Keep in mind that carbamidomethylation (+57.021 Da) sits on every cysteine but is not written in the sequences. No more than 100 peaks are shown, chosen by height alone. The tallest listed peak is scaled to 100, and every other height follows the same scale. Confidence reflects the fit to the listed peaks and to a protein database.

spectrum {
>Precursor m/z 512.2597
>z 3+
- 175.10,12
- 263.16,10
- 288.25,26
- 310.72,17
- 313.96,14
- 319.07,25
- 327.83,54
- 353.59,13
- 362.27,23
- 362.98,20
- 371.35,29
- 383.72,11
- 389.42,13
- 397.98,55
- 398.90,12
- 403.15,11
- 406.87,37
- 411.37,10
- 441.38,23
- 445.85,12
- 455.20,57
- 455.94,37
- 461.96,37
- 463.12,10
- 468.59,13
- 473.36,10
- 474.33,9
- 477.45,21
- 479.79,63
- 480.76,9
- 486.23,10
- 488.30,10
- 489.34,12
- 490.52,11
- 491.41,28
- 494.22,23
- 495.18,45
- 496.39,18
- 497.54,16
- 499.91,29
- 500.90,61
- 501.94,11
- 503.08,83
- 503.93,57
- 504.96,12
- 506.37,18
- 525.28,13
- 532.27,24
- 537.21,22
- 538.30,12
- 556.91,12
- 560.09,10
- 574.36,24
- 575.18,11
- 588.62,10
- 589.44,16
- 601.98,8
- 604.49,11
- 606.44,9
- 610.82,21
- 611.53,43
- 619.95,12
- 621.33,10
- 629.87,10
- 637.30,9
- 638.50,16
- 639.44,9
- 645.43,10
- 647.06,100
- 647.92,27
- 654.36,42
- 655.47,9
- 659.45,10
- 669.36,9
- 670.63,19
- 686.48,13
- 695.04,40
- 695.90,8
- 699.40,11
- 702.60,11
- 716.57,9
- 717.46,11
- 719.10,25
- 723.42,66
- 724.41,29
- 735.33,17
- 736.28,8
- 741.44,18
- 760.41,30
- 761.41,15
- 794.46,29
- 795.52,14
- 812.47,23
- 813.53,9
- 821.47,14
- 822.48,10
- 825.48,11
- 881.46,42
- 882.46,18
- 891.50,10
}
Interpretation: KAPNNESAWNYLK [almost certain, 99%]
Modified residues: none; Elemental formula: C69H103N19O21; Calculated monoisotopic mass: 1533.7576 Da; Mass error: -0.2 ppm; Bonds covered: 10 of 12; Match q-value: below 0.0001
Ion assignments: b(6)++ = 327.83, b(7)++ = 371.35, y(6)++ = 397.98, b(8)++ = 406.87, b(4) = 411.37, y(7)++ = 441.38, b(9)++ = 499.91, b(5) = 525.28, y(4) = 537.21, b(10)++ = 556.91, y(10)++ = 619.95, b(11)++ = 638.50, b(6) = 654.36, b(6) isotope = 655.47, b(12)++ = 695.04, y(5) = 723.42, y(5) isotope = 724.41, b(7) = 741.44, y(6) = 794.46, y(6) isotope = 795.52, b(8) = 812.47, b(8) isotope = 813.53, y(7) = 881.46, y(7) isotope = 882.46

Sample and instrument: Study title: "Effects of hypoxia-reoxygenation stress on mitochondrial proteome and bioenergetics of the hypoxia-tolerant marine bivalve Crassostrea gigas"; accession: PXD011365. Sample source (organism): Magallana gigas. Sample details: material: gill mitochondria; extract: phosphoprotein-enriched mitochondrial proteins. Proteins were cut into peptides with trypsin. The fragment scans are low resolution (about ±0.5 m/z).